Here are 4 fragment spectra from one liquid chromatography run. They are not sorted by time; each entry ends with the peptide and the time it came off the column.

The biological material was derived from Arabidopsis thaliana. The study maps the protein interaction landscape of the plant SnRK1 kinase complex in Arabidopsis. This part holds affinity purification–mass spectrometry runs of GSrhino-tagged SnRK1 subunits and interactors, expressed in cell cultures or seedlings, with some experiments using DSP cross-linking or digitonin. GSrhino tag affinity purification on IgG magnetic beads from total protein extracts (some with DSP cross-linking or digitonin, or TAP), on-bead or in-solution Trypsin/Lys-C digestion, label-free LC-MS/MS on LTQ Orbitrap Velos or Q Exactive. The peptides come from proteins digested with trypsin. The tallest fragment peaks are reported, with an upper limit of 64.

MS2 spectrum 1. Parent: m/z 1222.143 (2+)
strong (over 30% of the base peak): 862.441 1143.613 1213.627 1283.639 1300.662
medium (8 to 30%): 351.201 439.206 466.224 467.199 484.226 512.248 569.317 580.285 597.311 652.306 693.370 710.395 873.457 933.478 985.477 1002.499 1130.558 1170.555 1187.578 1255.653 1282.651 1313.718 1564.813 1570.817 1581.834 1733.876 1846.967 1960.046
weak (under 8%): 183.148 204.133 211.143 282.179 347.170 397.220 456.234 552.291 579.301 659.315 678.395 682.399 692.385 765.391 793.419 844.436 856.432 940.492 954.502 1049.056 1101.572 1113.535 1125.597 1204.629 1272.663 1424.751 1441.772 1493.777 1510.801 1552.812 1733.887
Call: QAFHILYEQGIPLAPLWDFGK
Estimated confidence: very strong
What each peak is: internal IP-CO (183.148); y2+ (204.133); internal IP (211.143); internal PLA (282.179); b3+ (347.170); y3+ (351.201); internal PLW (397.220); a4+ (456.234); y4+ (466.224); b4-NH3+ (467.199); b4+ (484.226); internal PLWD (512.248); a5+ (569.317); b5-H2O+ (579.301); b5-NH3+ (580.285); b5+ (597.311); y5+ (652.306); internal PLWDF (659.315); internal PLAPLW (678.395); a6+ (682.399); b6-H2O+ (692.385); b6-NH3+ (693.370); b6+ (710.395); y6+ (765.391); y7-H2O+ (844.436); b7-NH3+ (856.432); y7+ (862.441); b7+ (873.457); y8+ (933.478); b8-NH3+ (985.477); b8+ (1002.499); y18++ (1049.056); b9-NH3+ (1113.535); y10-H2O+ (1125.597); b9+ (1130.558); y10+ (1143.613); b10-NH3+ (1170.555); b10+ (1187.578); precursor-NH3++ (1213.627); a11+ (1272.663); b11-H2O+ (1282.651); b11-NH3+ (1283.639); b11+ (1300.662); y12+ (1313.718); y13-NH3+ (1424.751); y13+ (1441.772); b13-NH3+ (1493.777); b13+ (1510.801); y14-H2O+ (1552.812); b14-NH3+ (1564.813); y14+ (1570.817); b14+ (1581.834); y15+ (1733.887); y16+ (1846.967); y17+ (1960.046)
Eluted at 45.7 min

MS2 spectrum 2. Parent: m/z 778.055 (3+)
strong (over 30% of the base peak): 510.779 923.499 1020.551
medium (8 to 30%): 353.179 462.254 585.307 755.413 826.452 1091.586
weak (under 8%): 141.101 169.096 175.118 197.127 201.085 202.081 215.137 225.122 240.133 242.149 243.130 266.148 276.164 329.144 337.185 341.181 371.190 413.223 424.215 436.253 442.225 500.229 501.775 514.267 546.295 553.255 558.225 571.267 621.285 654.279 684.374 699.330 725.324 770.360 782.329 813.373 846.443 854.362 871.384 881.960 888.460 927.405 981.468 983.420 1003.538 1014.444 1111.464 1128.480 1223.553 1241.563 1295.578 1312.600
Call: ELQAEQNNSNLAPPAAVATHTR
Estimated confidence: very strong
What each peak is: internal AP-CO (141.101); internal AP (169.096); y1+ (175.118); internal AE (201.085); internal NS (202.081); a2+ (215.137); b2-H2O+ (225.122); internal PAA (240.133); internal LQ (242.149); b2+ (243.130); internal APP (266.148); y2+ (276.164); internal QAE (329.144); internal APPA (337.185); b3-H2O+ (353.179); b3+ (371.190); y3+ (413.223); b4-H2O+ (424.215); internal PPAAV (436.253); b4+ (442.225); y9++ (462.254); y10-H2O++ (501.775); y10++ (510.779); y4+ (514.267); y11++ (546.295); b5-H2O+ (553.255); b5+ (571.267); y5+ (585.307); y6+ (684.374); b6+ (699.330); y7+ (755.413); b7+ (813.373); y8+ (826.452); y9+ (923.499); b8+ (927.405); y10-NH3+ (1003.538); b9+ (1014.444); y10+ (1020.551); y11+ (1091.586); b10-NH3+ (1111.464); b10+ (1128.480); b11-H2O+ (1223.553); b11+ (1241.563); b12-NH3+ (1295.578); b12+ (1312.600)
Eluted at 36.1 min

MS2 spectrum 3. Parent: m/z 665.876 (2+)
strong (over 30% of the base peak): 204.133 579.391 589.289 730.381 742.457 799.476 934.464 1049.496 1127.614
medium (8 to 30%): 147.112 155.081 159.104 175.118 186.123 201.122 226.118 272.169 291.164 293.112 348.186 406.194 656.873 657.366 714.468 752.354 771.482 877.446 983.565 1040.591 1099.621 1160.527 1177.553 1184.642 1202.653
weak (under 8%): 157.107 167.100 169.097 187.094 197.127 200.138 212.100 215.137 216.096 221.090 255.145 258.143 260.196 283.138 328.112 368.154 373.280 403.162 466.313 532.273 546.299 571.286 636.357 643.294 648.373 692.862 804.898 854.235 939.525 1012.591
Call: RPVLLYGPSGSGK
Estimated confidence: very strong
What each peak is: y1+ (147.112); internal GP (155.081); y2-H2O+ (186.123); internal PV (197.127); y2+ (204.133); internal YG (221.090); y3+ (291.164); y4+ (348.186); b4+ (466.313); y6+ (532.273); y7-H2O+ (571.286); b5+ (579.391); y7+ (589.289); precursor-H2O++ (656.873); precursor-NH3++ (657.366); b6+ (742.457); y8+ (752.354); a7+ (771.482); b7+ (799.476); b9+ (983.565); a10+ (1012.591); b10+ (1040.591); a11+ (1099.621); b11+ (1127.614); b12+ (1184.642)
Eluted at 36.4 min

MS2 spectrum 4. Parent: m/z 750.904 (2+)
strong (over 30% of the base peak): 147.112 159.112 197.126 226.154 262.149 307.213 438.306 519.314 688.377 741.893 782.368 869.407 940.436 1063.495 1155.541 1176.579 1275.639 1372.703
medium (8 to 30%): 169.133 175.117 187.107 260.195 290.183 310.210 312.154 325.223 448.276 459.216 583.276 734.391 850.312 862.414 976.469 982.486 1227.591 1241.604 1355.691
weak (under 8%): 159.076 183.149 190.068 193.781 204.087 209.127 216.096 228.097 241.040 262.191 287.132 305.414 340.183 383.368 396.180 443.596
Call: KPVLSNNNDASTLK
Estimated confidence: very strong
What each peak is: y1+ (147.112); internal AS (159.076); internal PV-CO (169.133); internal PV (197.126); b2-NH3+ (209.127); b2+ (226.154); y2+ (260.195); b3-H2O+ (307.213); internal PVL (310.210); b3+ (325.223); b4+ (438.306); y4+ (448.276); y5+ (519.314); precursor-H2O++ (741.893); y8+ (862.414); y9+ (976.469); b9+ (982.486); y10+ (1063.495); y11+ (1176.579); b12+ (1241.604); y12+ (1275.639); y13-NH3+ (1355.691); y13+ (1372.703)
Eluted at 31.1 min